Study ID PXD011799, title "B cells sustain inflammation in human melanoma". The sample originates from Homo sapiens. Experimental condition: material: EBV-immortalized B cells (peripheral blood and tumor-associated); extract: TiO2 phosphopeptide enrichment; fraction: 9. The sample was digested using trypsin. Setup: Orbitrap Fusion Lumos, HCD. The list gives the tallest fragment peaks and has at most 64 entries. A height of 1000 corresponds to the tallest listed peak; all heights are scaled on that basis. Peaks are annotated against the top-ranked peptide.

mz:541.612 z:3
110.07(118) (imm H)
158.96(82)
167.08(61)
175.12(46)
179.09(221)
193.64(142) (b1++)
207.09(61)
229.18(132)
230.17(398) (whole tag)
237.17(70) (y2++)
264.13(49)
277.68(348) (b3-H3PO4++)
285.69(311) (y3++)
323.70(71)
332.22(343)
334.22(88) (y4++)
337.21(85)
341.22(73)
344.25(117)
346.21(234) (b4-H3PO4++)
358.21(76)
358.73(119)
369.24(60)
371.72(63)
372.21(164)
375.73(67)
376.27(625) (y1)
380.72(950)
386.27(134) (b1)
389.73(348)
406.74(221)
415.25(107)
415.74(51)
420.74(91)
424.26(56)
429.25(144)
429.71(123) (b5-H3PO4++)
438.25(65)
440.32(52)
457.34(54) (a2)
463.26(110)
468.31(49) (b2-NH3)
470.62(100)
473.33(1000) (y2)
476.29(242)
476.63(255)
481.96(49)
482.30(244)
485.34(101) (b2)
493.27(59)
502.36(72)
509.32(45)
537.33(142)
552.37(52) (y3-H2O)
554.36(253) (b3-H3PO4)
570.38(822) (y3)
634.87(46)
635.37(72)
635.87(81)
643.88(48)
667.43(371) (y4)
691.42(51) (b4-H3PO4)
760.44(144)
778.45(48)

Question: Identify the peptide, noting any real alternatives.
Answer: [TMT6plex]-RVS[Phospho]HS[Phospho]PPPK[TMT6plex]
Estimated confidence: high

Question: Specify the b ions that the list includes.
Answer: b1 and b2.